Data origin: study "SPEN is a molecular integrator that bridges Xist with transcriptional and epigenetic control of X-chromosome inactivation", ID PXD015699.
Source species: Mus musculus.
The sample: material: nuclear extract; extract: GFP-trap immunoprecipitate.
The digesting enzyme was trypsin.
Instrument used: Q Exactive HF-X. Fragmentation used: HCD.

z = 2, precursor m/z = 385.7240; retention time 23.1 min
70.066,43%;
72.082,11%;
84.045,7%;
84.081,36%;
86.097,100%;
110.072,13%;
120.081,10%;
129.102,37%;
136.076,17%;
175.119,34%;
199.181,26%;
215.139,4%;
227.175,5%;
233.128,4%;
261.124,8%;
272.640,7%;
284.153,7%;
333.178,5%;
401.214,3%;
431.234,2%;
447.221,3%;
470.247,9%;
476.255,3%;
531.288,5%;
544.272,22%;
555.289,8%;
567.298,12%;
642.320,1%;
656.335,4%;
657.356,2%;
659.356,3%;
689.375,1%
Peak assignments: 333.178 [y3+ +GEK], 447.221 [y4+ +N], 544.272 [y5+ +P], 272.640 [y5++], 657.356 [y6+ +L], 227.175 [b2+ +IL], 129.102 [y1-H2O+], 199.181 [a2+], 70.066 [imm(P)], 84.045 [imm(E-H2O)], 84.081 [imm(K-NH3)], 86.097 [imm(L/I)]
Potential peptides:
* ILPNGEK	95%
Theoretical neutral mass: 769.4334 Da
Precursor mass error: +0.1 ppm
Cleavages seen: 4 of 6